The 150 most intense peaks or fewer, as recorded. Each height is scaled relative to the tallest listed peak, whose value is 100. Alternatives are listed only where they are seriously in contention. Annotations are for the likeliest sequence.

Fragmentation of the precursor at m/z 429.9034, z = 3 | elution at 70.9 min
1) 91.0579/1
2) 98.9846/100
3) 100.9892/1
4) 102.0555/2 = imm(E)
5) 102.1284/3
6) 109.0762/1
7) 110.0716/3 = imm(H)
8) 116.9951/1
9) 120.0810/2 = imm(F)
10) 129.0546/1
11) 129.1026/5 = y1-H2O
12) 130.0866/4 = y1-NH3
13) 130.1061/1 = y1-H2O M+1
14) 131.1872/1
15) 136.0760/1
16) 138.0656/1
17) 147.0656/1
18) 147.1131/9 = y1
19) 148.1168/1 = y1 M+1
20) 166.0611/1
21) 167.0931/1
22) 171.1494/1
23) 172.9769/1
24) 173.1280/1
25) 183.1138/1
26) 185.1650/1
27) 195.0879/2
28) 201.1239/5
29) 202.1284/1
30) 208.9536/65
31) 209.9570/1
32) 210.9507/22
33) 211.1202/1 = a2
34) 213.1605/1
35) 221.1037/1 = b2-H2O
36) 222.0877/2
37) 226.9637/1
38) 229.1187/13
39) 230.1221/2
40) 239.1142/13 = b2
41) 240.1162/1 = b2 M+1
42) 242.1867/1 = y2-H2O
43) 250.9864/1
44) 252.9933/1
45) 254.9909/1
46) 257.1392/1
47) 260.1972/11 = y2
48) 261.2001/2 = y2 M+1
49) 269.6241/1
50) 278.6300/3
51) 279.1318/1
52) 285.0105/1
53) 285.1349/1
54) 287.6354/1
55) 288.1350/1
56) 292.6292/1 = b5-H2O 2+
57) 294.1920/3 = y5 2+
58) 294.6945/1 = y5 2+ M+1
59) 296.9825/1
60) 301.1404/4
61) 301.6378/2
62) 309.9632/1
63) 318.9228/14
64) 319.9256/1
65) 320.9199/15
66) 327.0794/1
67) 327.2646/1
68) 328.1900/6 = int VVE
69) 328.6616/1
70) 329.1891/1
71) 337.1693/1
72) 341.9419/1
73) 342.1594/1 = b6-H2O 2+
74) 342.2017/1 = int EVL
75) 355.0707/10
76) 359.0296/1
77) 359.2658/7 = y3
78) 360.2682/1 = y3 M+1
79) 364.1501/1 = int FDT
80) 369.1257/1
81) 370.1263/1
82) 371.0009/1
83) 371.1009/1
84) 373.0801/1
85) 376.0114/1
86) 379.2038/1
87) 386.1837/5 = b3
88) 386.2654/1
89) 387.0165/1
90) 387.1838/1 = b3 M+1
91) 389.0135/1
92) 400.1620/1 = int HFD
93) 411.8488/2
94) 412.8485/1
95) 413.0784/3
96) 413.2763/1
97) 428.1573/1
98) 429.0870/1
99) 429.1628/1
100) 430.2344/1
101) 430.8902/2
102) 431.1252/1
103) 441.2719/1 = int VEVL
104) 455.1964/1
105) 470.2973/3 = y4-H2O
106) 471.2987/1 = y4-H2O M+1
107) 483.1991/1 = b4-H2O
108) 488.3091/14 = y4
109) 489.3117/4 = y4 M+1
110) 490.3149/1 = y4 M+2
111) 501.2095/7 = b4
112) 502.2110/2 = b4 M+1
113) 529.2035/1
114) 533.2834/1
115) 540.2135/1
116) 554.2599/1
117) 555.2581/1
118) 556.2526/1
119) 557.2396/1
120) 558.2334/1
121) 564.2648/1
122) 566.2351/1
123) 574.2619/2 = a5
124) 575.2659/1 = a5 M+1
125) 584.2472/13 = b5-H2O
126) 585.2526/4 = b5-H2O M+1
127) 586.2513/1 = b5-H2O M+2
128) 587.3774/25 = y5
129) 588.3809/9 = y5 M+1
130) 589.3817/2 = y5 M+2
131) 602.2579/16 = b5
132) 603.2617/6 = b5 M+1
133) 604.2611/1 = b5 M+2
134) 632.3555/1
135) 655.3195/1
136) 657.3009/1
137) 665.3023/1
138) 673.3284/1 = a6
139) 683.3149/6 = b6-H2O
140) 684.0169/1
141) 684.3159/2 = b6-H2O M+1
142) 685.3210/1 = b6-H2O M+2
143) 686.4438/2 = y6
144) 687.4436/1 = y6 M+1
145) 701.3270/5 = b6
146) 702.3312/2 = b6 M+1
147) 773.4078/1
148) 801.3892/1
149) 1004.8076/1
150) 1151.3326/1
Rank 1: THFDTVVEVLK
Estimated probability: 99%
Modified residues: none; Chemical formula: C59H94N14O18; Theoretical neutral mass: 1286.6871 Da; Precursor error: +1.0 ppm; Matched intensity: 40%; Bonds covered: 9 of 10; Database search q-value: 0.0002; Order not shown by the fragments: T1-H2

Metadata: Experimental condition: organism: Ixodes scapularis; material: saliva. Proteins were digested with trypsin. The spectra were recorded on Q Exactive.